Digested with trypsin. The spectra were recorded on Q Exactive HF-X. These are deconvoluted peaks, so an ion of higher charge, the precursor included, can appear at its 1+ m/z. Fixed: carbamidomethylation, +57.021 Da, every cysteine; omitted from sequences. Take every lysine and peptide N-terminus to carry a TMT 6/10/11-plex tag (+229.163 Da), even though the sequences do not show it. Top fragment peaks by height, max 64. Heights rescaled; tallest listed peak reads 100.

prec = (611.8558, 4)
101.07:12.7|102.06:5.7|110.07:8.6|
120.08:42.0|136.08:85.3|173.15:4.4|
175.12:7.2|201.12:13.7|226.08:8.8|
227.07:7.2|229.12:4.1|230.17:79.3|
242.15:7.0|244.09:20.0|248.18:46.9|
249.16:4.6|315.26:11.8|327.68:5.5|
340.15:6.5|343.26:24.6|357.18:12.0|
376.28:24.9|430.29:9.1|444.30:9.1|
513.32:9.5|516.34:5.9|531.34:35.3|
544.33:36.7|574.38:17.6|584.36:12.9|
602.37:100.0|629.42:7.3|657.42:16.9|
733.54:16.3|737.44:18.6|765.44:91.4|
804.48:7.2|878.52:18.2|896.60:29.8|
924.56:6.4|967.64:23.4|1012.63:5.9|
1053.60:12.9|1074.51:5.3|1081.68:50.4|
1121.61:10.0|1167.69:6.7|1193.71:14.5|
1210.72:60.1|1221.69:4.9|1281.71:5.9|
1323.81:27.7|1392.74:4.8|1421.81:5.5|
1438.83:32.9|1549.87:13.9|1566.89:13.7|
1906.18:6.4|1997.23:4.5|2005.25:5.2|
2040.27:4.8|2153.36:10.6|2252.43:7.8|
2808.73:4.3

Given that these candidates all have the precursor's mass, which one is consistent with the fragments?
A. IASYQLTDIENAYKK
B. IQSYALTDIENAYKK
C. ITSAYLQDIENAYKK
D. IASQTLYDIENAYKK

C - ITSAYLQDIENAYKK.

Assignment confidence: confident
Explained peaks: b4 = 602.37, b5 = 765.44, imm(Y) = 136.08, cleaved tag = 230.17, y6 = 1210.72, y5 = 1081.68, b3 = 531.34, y8 = 1438.83, y3 = 896.60, y7 = 1323.81, y1 = 376.28, b1 = 343.26, y4 = 967.64, internal QD = 244.09, a5 = 737.44, b6 = 878.52, a4 = 574.38, y2 = 733.54, y9-NH3 = 1549.87, y9 = 1566.89, internal DI-CO = 201.12, b4-H2O = 584.36, imm(Q) = 101.07, internal LQD = 357.18, a1 = 315.26, b8 = 1121.61, b3-H2O = 513.32, b2 = 444.30, internal LQ = 242.15, imm(E) = 102.06, y8-NH3 = 1421.81, internal DI = 229.12